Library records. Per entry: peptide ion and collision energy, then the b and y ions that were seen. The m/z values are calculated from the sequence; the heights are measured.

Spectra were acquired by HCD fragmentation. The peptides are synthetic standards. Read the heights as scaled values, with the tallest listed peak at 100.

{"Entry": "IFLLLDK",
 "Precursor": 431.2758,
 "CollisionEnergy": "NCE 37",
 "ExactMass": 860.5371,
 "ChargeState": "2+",
 "m_z": [147.113,261.160,262.140,374.244,375.224,488.308,601.392,748.460],
 "I": [59,100,93,26,75,40,36,27],
 "ann": ["y1","b2","y2","b3","y3","y4","y5","y6"]}

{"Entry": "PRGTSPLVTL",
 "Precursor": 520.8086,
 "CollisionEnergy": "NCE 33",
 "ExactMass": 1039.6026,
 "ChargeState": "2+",
 "m_z": [132.102,233.150,250.135,254.161,298.661,311.183,332.218,355.203,404.737,412.230,455.261,472.282,499.262,542.355,596.315,709.399,808.468,909.515],
 "I": [10,62,1,3,40,1,1,10,5,1,9,1,12,1,1,100,62,4],
 "ann": ["y1","y2","b5²⁺","b2","b6²⁺","b3","y3","b7²⁺","b8²⁺","b4","b9²⁺","y9²⁺","b5","y5","b6","b7","b8","b9"]}

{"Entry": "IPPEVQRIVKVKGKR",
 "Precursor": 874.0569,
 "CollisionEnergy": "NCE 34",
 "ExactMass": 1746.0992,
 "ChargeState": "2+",
 "m_z": [175.119,211.144,303.214,360.235,488.330,587.399,655.941,715.494,768.988,814.562,817.515,820.468,927.646,933.552,1032.620,1160.715,1259.783,1387.878,1536.970,1572.995],
 "I": [100,18,6,11,10,7,44,8,27,13,90,9,22,6,8,8,6,8,6,36],
 "ann": ["y1","b2","y2","y3","y4","y5","y11²⁺","y6","y13²⁺","y7","y14²⁺","b7","y8","b8","b9","b10","b11","b12","y13","b14"]}

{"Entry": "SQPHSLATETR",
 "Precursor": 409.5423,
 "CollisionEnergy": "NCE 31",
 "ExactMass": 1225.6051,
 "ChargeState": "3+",
 "m_z": [175.119,216.098,225.608,253.632,269.124,276.167,405.209,450.210,457.738,506.257,506.265,537.242,577.294,650.326,690.378,721.363,777.410,914.469],
 "I": [9,39,1,2,1,47,14,2,49,66,66,3,40,1,24,2,100,9],
 "ann": ["y1","b2","b4²⁺","y4²⁺","b5²⁺","y2","y3","b4","y8²⁺","y4","y9²⁺","b5","y5","b6","y6","b7","y7","y8"]}

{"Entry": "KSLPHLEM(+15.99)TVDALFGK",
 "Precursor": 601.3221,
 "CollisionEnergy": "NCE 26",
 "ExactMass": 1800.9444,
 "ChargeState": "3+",
 "m_z": [147.113,204.134,282.169,329.218,338.711,351.203,403.232,464.287,476.750,499.255,527.273,535.324,563.330,563.776,576.808,620.318,634.321,650.351,669.840,688.848,726.382,737.374,749.419,793.916,828.427,837.432,850.467,997.502,1126.545],
 "I": [19,33,15,5,6,30,27,5,13,4,16,25,31,5,7,14,17,62,24,14,17,84,17,25,14,100,25,23,14],
 "ann": ["y1","y2","b5²⁺","b3","b6²⁺","y3","b7²⁺","y4","b8²⁺","y9²⁺","b9²⁺","y5","b5","y10²⁺","b10²⁺","y11²⁺","b11²⁺","y6","b12²⁺","y12²⁺","b13²⁺","y13²⁺","y7","y14²⁺","b15²⁺","y15²⁺","y8","y9","y10"]}

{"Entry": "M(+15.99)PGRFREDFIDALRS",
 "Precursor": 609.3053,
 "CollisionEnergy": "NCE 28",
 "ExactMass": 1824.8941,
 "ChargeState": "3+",
 "m_z": [106.050,245.095,337.695,375.235,381.197,445.719,446.272,503.232,533.264,561.299,576.766,633.308,674.383,684.849,690.822,726.340,782.882,821.452],
 "I": [5,1,1,1,5,4,39,100,15,14,13,2,6,3,44,8,8,34],
 "ann": ["y1","b2","y6²⁺","y3","b6²⁺","b7²⁺","y4","b8²⁺","y9²⁺","y5","b9²⁺","b10²⁺","y6","y11²⁺","b11²⁺","b12²⁺","b13²⁺","y7"]}